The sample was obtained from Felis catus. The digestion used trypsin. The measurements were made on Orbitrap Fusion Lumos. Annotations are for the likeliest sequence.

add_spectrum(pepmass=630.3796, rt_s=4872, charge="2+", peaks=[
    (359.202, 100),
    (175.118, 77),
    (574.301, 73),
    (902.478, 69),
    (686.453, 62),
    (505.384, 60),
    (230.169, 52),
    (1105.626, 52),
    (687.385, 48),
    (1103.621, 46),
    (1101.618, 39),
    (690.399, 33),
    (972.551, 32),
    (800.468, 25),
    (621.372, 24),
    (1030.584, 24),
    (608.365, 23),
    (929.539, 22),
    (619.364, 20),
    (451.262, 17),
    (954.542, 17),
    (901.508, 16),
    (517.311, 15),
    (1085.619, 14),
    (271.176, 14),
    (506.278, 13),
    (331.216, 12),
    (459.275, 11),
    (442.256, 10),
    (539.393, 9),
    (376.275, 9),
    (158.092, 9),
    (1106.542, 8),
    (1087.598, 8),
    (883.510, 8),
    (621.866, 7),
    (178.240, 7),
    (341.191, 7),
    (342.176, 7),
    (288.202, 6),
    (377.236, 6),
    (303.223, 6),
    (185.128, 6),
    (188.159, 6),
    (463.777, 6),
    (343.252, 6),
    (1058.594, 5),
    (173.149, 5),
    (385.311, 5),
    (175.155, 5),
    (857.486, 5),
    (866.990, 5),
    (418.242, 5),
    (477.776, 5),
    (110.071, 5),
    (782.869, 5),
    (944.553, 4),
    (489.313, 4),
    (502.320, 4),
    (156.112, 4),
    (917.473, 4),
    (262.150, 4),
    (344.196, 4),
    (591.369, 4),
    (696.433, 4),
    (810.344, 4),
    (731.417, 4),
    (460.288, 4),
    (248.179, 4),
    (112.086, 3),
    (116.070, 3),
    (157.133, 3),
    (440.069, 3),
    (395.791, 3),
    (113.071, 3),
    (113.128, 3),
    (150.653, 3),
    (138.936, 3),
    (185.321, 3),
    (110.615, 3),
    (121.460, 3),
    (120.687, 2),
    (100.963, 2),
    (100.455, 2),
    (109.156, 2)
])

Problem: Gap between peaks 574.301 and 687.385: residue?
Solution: It works out to 113.084, which fits leucine or isoleucine (L/I) (residue mass 113.084).

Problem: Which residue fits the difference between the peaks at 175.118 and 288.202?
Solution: The residue matching the gap of 113.084 is leucine or isoleucine (L/I), residue mass 113.084.

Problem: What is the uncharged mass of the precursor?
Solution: 1258.745 Da. Working: subtract the proton mass 1.00728 from the m/z, then multiply by 2.

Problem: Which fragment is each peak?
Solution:
y1: 175.118
b3: 574.301
y6: 686.453
cleaved tag: 230.169
b4: 687.385
b7: 972.551
b5: 800.468
prec-H2O(2+): 621.372
y8: 929.539
b7-H2O: 954.542
b6: 901.508
y2-NH3: 271.176
b1: 331.216
b2: 459.275
y1-NH3: 158.092
b6-H2O: 883.510
prec-NH3(2+): 621.866
y2: 288.202
a1: 303.223
a7: 944.553
y4: 460.288
imm. R-NH3: 112.086

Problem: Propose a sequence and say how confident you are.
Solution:
#1 [TMT6plex]-TQDIITAIR [99%]

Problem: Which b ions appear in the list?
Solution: b1, b2, b3, b4, b5, b6 and b7.

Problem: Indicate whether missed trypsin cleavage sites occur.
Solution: No missed sites.

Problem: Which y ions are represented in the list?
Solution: y1, y2, y4, y6 and y8.

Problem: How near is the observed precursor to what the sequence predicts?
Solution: Error -0.1 ppm vs. calculated m/z 630.3797.